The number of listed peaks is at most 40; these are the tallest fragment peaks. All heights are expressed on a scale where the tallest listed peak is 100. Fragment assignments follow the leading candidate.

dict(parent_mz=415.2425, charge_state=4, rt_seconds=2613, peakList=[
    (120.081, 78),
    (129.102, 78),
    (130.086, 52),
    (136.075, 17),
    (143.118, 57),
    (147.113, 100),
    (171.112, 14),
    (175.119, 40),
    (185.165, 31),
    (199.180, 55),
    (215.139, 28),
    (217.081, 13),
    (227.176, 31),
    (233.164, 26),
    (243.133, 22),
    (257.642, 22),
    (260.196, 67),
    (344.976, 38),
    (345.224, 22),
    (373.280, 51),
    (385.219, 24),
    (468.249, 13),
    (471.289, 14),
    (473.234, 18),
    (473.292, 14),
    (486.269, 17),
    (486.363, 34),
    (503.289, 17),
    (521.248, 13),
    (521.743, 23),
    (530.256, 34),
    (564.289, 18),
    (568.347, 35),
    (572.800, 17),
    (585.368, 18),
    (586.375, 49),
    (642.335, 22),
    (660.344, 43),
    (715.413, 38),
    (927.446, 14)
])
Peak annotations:
147.113 → y1 +K
260.196 → y2 +L
373.280 → y3 +L
486.363 → y4 +L
385.219 → b3 +LRD
486.269 → b4 +T
715.413 → b6 +KT
473.234 → b8^2 +DD
530.256 → b9^2 +N
129.102 → y1-18
130.086 → y1-17
927.446 → b8-18
521.248 → b9-18^2
521.743 → b9-17^2
Peptide call: LRDTKTDDNLLLLK, confident, 99%
Formula: C72H128N20O24 | Calculated monoisotopic mass: 1656.9410 Da | Precursor mass error: -0.1 ppm | Bonds covered: 9 of 13 | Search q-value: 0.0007 | Order not shown by the fragments: L1-D3, K5-T6

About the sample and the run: Protein cleavage by trypsin. Instrument: Q Exactive; fragmentation: HCD.